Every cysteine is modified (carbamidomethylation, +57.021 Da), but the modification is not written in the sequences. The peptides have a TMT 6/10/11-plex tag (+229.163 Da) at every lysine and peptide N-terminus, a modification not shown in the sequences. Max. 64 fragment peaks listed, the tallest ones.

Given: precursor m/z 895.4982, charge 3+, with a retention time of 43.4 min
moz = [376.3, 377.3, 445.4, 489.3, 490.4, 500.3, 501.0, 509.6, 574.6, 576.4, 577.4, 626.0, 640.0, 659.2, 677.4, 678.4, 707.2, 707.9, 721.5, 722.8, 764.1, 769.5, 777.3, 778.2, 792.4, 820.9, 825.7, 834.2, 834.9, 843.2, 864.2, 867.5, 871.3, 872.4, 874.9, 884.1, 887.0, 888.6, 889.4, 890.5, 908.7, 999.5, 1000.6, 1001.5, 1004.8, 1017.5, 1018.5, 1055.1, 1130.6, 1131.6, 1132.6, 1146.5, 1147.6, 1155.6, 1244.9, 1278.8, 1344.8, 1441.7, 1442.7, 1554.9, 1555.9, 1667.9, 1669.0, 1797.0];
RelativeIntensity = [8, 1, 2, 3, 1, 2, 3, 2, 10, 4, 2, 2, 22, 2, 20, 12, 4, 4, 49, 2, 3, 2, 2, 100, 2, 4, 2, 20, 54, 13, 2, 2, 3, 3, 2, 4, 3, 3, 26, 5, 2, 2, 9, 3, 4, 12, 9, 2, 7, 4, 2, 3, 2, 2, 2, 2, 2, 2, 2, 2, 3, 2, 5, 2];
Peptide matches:
* KGGETSEMYLIQPDTSIK (prob. 99%)
PTMs: only the fixed ones
Theoretical neutral mass: 2683.4711 Da
Intensity explained: 75%
Bond coverage: 12 of 17
Species: Mus musculus
Measured neutral mass: 2683.473 Da
Fragment annotation:
778.2 → b10++
834.9 → b11++
721.5 → b9++
889.4 → y6
640.0 → b8++
834.2 → y12++
677.4 → y4
1017.5 → y7
574.6 → b7++
1000.6 → b6-H2O or y7-NH3
376.3 → y1
1130.6 → y8
890.5 → y6 isotope
1131.6 → y8 isotope
576.4 → y3
489.3 → y2
872.4 → y6-NH3
999.5 → y7-H2O
1155.6 → b17++
1667.9 → b11
792.4 → y5
1441.7 → b9
577.4 → y3 isotope
377.3 → y1 isotope
490.4 → y2 isotope

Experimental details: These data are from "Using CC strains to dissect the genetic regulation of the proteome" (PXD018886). The sample material stems from Mus musculus. The sample: material: liver; strain: Collaborative Cross inbred strains (mixed); mixed: 10 Collaborative Cross mice of both sexes plus pooled reference channel. Peptides were generated by digestion with trypsin. Tandem mass spectra were obtained on Orbitrap Fusion Lumos by means of CID fragmentation. Fragment m/z values are accurate only to about 0.5.